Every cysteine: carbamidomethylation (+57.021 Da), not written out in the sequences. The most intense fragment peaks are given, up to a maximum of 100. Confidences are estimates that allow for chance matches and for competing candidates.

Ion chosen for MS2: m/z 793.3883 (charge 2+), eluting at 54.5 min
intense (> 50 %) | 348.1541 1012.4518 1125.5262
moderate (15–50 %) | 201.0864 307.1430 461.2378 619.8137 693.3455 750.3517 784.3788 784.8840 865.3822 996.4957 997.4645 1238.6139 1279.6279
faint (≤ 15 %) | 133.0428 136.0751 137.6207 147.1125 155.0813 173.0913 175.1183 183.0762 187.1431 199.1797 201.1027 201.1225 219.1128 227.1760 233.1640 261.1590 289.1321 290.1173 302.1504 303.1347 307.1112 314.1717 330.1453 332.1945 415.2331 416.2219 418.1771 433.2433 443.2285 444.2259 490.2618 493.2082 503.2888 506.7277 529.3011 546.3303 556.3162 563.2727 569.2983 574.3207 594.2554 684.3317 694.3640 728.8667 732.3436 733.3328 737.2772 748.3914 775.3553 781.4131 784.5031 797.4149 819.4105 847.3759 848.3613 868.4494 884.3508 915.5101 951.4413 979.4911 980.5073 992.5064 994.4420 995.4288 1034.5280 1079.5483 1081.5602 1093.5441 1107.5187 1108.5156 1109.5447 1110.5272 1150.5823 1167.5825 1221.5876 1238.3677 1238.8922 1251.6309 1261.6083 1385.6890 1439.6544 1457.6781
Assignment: EAFLLFDRTGECK 99%
Molecular formula: C70H108N18O22S; Calculated monoisotopic mass: 1584.7606 Da; Precursor mass error: +0.9 ppm; Protein's organism: Mus musculus; Order not shown by the fragments: none
Fragment assignments: 1012.4518 y8, 1125.5262 y9, 348.1541 b3, 201.0864 b2, 1238.6139 y10, 865.3822 y7, 307.1430 y2, 784.8840 parent-NH3^2, 750.3517 y6, 693.3455 y11^2, 784.3788 parent-H2O^2, 1279.6279 b11, 461.2378 b4, 619.8137 y10^2, 330.1453 b3-H2O, 173.0913 a2, 1385.6890 y11, 261.1590 int(FL), 1108.5156 y9-NH3, 563.2727 y9^2, 995.4288 y8-NH3, 994.4420 y8-H2O, 183.0762 b2-H2O, 728.8667 y12^2, 433.2433 a4, 233.1640 int(FL-CO), 147.1125 y1, 443.2285 b4-H2O, 1107.5187 y9-H2O, 684.3317 y11-H2O^2, 1150.5823 b10, 1251.6309 a11, 1261.6083 b11-H2O, 1439.6544 b12, 332.1945 int(AFL), 992.5064 b8, 594.2554 y5, 493.2082 y4, 848.3613 y7-NH3, 546.3303 a5, 574.3207 b5, 289.1321 y2-H2O, 1221.5876 y10-NH3, 733.3328 y6-NH3, 847.3759 y7-H2O, 219.1128 int(AF), 290.1173 y2-NH3, 199.1797 int(LL-CO), 732.3436 y6-H2O, 418.1771 y3-H2O, 506.7277 y8^2, 227.1760 int(LL), 133.0428 immonium C(cam), 556.3162 b5-H2O

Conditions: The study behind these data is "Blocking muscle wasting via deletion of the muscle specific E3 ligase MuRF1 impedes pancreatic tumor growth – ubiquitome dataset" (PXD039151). Material from Mus musculus was analysed. Conditions of this sample: material: tibialis anterior muscle (pooled); extract: diGly (K-ε-GG) ubiquitin remnant peptide enrichment. Digest: trypsin. Precursors were fragmented using HCD; instrument: Orbitrap Fusion Lumos.